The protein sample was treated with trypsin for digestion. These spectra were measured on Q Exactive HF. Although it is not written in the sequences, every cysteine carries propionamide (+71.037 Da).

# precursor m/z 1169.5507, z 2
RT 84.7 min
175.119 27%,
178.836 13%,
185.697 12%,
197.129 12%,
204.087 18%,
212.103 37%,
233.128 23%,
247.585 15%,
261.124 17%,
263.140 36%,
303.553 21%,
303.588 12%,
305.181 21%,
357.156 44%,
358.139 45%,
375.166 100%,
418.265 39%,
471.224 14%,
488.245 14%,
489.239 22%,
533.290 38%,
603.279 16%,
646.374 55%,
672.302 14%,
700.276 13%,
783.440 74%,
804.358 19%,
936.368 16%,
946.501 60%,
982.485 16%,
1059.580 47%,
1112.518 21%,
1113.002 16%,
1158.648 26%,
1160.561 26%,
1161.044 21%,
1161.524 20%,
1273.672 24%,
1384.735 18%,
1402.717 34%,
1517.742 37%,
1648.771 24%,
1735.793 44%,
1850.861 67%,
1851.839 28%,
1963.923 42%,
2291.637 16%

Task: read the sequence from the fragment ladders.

The precursor at m/z 1169.5507 with charge 2+ has a neutral mass of 2337.087 Da.

y ions, from the C-terminus, starting at water plus a proton (19.018):
y ion 305.181: +286.163 = an unassigned stretch
y ion 418.265: +113.084 = L/I
y ion 533.290: +115.025 = D
y ion 646.374: +113.084 = L/I
y ion 783.440: +137.066 = H
y ion 946.501: +163.061 = Y
y ion 1059.580: +113.079 = L/I
y ion 1158.648: +99.068 = V
y ion 1273.672: +115.024 = D
y ion 1402.717: +129.045 = E
y ion 1517.742: +115.025 = D
y ion 1648.771: +131.029 = M
y ion 1735.793: +87.022 = S
y ion 1963.923: +228.130 = perhaps D + L/I, or E + V (order unknown)
Spacing between the final y ion and MH+: 374.17 = an unassigned stretch

From the N-terminus, the b series, with one proton (1.007) as its origin:
b2 212.103: +211.096 = perhaps N + P (order unknown)
b3 375.166: +163.063 = Y
b4 488.245: +113.079 = L/I
b5 603.279: +115.034 = D
b ion 936.368: +333.089 = an unassigned stretch

Reading, N- to C-terminus: [211.096]YLDSMDEDVLYHLDL[286.163] (unresolved stretches are given as masses). L stands for leucine or isoleucine, which have the same mass.

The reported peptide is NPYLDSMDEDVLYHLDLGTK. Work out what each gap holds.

Gap 211.096 -> NP (211.096)
Gap 286.163 -> GTK (286.164)
The peptide's calculated mass is 2337.083 Da.

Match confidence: very high
Fragment ions:
y3	305.181
y4	418.265
y5	533.290
y6	646.374
y7	783.440
y8	946.501
y9	1059.580
y10	1158.648
y11	1273.672
y12	1402.717
y13	1517.742
y14	1648.771
y15	1735.793
y16	1850.861
y17	1963.923
y17^2	982.485
y19^2	1112.518
b2	212.103
b3	375.166
b4	488.245
b5	603.279
b8	936.368
b3-H2O	357.156
b3-NH3	358.139
b4-NH3	471.224
b6-H2O	672.302
precursor-H2O^2	1160.561
precursor-NH3^2	1161.044
int. PY-CO	233.128
int. PY	261.124